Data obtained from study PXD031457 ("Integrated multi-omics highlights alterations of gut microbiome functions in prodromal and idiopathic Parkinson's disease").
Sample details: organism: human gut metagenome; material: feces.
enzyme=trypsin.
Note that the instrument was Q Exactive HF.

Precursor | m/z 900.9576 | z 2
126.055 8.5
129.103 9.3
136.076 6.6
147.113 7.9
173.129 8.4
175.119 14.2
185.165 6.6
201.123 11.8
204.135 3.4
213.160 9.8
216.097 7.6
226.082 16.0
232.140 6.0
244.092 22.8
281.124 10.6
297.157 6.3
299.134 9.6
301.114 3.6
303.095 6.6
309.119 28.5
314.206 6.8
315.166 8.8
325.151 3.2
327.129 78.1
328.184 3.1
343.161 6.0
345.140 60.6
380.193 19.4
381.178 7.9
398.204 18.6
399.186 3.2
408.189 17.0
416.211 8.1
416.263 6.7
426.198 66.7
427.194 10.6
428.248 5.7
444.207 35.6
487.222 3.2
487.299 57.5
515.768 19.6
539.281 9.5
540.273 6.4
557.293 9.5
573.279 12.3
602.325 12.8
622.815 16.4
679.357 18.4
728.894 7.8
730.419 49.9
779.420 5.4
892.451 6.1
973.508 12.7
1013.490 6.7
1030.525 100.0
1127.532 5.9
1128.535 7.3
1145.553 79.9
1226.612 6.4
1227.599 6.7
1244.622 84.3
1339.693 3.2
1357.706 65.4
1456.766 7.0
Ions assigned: internal-TV-CO (173.129), y(1) (175.119), internal-VI-CO (185.165), internal-TV (201.123), internal-VI (213.160), a(2) (216.097), b(2)-H2O (226.082), y(2) (232.140), b(2) (244.092), internal-NTV-H2O (297.157), internal-DGAG (301.114), internal-TVI (314.206), internal-NTV (315.166), b(3)-H2O (327.129), internal-IVD (328.184), internal-VDGA (343.161), b(3) (345.140), a(4) (416.211), y(4) (416.263), b(4)-H2O (426.198), internal-NTVI (428.248), b(4) (444.207), y(5) (487.299), y(11) 2+ (515.768), b(5)-H2O (539.281), b(5) (557.293), y(12) 2+ (573.279), y(6) (602.325), y(13) 2+ (622.815), y(14) 2+ (679.357), y(15) 2+ (728.894), y(7) (730.419), y(16) 2+ (779.420), prec-NH3 2+ (892.451), y(10) (973.508), y(11) (1030.525), y(12)-NH3 (1128.535), y(12) (1145.553), y(13)-H2O (1226.612), y(13)-NH3 (1227.599), y(13) (1244.622), y(14)-H2O (1339.693), y(14) (1357.706), y(15) (1456.766)
Top hit: ENTVIVDGAGDKDAIAGR [99%]
Modifications: none
Molecular formula: C74H125N23O29
Monoisotopic mass: 1799.9014 Da
Matched intensity: 84%
Cleavages seen: 13 of 17